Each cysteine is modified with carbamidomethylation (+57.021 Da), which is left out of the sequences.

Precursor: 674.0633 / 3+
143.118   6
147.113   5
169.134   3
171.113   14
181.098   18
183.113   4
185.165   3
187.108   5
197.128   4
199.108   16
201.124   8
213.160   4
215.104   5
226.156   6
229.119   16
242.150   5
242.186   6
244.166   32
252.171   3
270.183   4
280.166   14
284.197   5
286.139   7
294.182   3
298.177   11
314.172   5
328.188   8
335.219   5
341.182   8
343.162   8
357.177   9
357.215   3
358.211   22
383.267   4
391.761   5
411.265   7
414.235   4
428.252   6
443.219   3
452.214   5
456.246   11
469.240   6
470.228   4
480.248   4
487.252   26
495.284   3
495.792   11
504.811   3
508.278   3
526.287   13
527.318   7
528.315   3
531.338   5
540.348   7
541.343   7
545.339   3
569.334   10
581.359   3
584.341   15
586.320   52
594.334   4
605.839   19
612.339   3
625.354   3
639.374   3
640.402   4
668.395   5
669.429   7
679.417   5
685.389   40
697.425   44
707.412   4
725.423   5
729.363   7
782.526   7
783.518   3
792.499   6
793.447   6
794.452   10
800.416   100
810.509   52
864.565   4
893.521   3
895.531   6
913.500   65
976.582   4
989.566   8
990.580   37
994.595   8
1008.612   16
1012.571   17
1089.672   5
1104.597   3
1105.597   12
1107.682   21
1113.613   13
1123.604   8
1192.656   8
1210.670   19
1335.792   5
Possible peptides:
* LKDGIGLLPTVLDVVENPK (secure)
Theoretical neutral mass: 2019.1616 Da
Precursor mass error: +3.2 ppm
Share of listed intensity explained: 74%
Precursor neutral mass: 2019.168 Da
Residues whose order the peaks leave open: L1-K2
Fragment assignments: 147.113 -> y1, 244.166 -> y2, 358.211 -> y3, 487.252 -> y4, 586.320 -> y5, 685.389 -> y6, 800.416 -> y7, 913.500 -> y8, 1012.571 -> y9, 1113.613 -> y10, 1210.670 -> y11, 605.839 -> y11^2, 242.186 -> b2, 357.215 -> b3, 414.235 -> b4, 527.318 -> b5, 584.341 -> b6, 697.425 -> b7, 810.509 -> b8, 1008.612 -> b10, 504.811 -> b10^2, 1107.682 -> b11, 1335.792 -> b13, 668.395 -> b13^2, 226.156 -> y2-H2O, 341.182 -> y3-NH3, 469.240 -> y4-H2O, 470.228 -> y4-NH3, 1192.656 -> y11-H2O, 199.108 -> b4-NH3^2, 679.417 -> b7-H2O, 792.499 -> b8-H2O, 1089.672 -> b11-H2O, 545.339 -> b11-H2O^2, 669.429 -> a7, 143.118 -> int. GI-CO, 171.113 -> int. GI, 183.113 -> int. TV-H2O, 185.165 -> int. VL-CO, 187.108 -> int. DV-CO, 201.124 -> int. TV, 213.160 -> int. VL, 215.104 -> int. DV, 229.119 -> int. LD, 280.166 -> int. PTV-H2O, 284.197 -> int. IGL, 286.139 -> int. DGI, 298.177 -> int. PTV, 314.172 -> int. DVV, 328.188 -> int. VLD, 343.162 -> int. VEN, 411.265 -> int. LPTV, 443.219 -> int. DVVE, 526.287 -> int. PTVLD, 625.354 -> int. PTVLDV, 528.315 -> b5+i

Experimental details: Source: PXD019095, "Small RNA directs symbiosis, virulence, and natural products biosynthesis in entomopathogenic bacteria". The sample is from Photorhabdus laumondii. Protein cleavage by trypsin. The mass spectrometer used for acquisition was Q Exactive.